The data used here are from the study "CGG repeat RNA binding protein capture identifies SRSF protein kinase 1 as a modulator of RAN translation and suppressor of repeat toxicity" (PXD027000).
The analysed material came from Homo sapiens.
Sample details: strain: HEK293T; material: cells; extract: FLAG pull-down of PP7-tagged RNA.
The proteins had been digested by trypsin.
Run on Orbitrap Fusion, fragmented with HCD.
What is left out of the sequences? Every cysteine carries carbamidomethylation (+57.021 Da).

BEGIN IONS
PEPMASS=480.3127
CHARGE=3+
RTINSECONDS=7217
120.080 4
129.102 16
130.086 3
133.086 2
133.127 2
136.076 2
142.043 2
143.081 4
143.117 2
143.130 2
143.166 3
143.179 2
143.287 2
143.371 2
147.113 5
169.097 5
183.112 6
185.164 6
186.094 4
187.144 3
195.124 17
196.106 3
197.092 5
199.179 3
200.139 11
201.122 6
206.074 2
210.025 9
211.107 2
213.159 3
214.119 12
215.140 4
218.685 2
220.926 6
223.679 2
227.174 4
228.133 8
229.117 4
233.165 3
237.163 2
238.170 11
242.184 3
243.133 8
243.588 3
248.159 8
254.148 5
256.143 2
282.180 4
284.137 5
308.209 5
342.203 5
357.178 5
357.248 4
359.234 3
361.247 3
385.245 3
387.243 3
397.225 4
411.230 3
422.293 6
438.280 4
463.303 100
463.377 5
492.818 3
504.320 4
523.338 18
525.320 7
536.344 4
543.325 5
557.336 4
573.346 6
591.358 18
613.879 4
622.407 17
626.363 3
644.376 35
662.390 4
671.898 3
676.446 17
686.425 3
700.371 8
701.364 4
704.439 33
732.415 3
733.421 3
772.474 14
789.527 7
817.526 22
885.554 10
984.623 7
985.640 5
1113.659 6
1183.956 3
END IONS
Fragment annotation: y2 (238.170), y4 (422.293), y5 (523.338), y6 (622.407), b4 (504.320), b5 (591.358), b6 (704.439), b7 (817.526), y1-18 (133.127), b5-18 (573.346), b6-18 (686.425), a6 (676.446), a7 (789.527), internal LVTA (385.245)
Candidates, best first: {"IR(+6.02)VESLLVTAISK(+4.03)": "98%"}
PTMs: a heavy SILAC label on R2 and a SILAC label on K13
Formula: C58[13C]6H113[2H]4N17O19
Backbone bonds with an ion: 7 of 12
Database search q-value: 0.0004
Precursor neutral mass: 1437.916 Da
Order not shown by the fragments: I1-E4, A10-I11, S12-K13